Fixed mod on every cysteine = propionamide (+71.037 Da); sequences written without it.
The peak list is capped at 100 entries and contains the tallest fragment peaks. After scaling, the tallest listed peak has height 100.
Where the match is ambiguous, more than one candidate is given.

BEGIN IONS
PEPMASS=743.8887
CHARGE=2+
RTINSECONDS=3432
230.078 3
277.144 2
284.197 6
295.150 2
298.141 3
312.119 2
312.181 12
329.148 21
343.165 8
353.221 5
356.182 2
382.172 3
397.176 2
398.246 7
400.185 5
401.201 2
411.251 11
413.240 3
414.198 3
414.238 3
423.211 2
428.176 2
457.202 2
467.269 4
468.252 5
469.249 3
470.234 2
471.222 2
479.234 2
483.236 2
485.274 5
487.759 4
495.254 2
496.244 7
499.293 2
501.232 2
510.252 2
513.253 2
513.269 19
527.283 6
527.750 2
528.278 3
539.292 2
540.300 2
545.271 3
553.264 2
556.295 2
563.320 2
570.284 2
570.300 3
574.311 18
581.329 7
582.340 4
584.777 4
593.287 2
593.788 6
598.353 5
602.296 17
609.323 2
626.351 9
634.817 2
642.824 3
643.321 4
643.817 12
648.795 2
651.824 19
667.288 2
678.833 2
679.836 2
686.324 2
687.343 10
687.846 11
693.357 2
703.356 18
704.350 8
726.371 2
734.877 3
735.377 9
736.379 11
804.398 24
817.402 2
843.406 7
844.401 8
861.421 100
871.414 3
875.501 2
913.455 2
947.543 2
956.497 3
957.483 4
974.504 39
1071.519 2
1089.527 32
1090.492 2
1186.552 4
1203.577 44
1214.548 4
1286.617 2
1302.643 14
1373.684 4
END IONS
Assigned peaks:
y8 804.40
y9 +G 861.42
y11 +MP 1089.53
y11++ 545.27
y12 +N 1203.58
y12++ 602.30
y13 +V 1302.64
y13++ 651.82
b3 +ALV 284.20
b4 +N 398.25
y9-H2O 843.41
y9-NH3 844.40
y11-H2O 1071.52
y12-NH3 1186.55
y12-H2O++ 593.29
y13-H2O++ 642.82
parent-H2O++ 734.88
parent-NH3++ 735.38
int. GPSS 329.15
y13-H2O++ 13C 643.32
Rank 1: ALVNMPGPSSESLGK
Assignment confidence: moderate
Precursor neutral mass: 1485.763 Da

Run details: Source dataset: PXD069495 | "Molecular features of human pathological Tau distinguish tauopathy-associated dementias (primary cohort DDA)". Organism of origin: Homo sapiens. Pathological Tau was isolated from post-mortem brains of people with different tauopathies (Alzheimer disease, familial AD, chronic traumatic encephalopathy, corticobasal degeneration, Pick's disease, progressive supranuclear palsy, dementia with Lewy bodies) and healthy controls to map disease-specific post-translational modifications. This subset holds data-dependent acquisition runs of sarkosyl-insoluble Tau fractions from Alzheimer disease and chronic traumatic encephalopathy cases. Recorded for this sample: material: cerebral cortex; clinical group: chronic traumatic encephalopathy; extract: sarkosyl-insoluble fraction. Protein cleavage by trypsin. MS/MS acquired on timsTOF Pro.